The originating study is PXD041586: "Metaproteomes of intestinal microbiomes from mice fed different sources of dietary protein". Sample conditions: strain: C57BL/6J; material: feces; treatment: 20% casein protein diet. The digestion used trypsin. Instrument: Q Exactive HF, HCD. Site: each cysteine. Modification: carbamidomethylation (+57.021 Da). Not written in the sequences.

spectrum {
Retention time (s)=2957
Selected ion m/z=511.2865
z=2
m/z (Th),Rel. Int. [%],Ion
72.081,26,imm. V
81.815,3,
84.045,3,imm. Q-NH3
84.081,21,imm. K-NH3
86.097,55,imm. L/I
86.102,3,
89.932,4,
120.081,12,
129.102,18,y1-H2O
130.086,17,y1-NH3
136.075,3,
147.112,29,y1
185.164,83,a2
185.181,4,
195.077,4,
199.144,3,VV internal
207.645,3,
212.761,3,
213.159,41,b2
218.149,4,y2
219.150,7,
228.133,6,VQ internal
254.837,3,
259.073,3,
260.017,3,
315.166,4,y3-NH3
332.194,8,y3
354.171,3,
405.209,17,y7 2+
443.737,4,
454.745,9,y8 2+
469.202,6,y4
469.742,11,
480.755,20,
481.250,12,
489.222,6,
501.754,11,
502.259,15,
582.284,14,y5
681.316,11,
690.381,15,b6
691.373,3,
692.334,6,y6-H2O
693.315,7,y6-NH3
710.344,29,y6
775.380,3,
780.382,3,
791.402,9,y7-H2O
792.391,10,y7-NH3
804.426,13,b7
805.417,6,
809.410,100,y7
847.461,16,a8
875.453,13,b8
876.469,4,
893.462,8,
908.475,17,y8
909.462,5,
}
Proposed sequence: LVVQIDNAK with a sodium ion in place of a proton (+21.982 Da); the site is not settled
Est. probability: 90%
Precursor neutral mass: 1020.558 Da